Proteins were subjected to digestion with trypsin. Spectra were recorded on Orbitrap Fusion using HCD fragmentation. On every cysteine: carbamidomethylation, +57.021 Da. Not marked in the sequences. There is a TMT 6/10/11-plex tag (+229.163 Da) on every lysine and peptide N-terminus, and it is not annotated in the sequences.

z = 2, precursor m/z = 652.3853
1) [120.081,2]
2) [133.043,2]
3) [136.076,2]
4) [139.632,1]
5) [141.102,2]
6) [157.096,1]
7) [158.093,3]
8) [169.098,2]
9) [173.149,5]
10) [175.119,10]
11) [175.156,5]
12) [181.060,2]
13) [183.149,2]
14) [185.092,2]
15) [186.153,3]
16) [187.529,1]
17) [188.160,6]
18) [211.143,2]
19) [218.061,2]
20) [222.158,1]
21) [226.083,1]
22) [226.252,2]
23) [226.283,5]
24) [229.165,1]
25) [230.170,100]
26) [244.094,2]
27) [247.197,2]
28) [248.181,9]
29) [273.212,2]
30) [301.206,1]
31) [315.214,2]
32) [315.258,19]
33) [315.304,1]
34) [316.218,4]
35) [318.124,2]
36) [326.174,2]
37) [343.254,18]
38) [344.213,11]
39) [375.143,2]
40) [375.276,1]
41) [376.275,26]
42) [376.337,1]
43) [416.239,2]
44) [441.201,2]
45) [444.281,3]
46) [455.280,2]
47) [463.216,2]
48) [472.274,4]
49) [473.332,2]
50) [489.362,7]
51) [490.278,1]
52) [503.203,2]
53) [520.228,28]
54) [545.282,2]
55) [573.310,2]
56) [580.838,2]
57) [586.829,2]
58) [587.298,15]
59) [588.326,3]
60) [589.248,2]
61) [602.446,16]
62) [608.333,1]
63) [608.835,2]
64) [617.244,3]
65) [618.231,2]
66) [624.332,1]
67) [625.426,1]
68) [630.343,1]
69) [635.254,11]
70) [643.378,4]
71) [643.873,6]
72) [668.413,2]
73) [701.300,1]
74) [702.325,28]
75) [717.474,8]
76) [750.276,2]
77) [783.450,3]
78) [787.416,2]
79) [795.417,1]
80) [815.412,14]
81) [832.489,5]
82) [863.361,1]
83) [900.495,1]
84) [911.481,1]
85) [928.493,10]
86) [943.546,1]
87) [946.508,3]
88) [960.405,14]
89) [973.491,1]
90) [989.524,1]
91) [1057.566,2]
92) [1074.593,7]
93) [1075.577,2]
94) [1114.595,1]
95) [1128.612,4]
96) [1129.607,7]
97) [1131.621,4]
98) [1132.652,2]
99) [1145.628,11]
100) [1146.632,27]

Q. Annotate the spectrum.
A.
| m/z | ion |
|---|---|
| 376.275 | y1 |
| 489.362 | y2 |
| 602.446 | y3 |
| 717.474 | y4 |
| 832.489 | y5 |
| 344.213 | b1 |
| 472.274 | b2 |
| 587.298 | b3 |
| 702.325 | b4 |
| 815.412 | b5 |
| 928.493 | b6 |
| 943.546 | y6-17 |
| 911.481 | b6-17 |
| 316.218 | a1 |
| 444.281 | a2 |
| 787.416 | a5 |
| 900.495 | a6 |
| 643.378 | parent-18^2 |
| 643.873 | parent-17^2 |
| 230.170 | whole tag |

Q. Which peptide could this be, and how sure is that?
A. NQDDLLK (0.99)

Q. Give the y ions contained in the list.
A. y1, y2, y3, y4 and y5.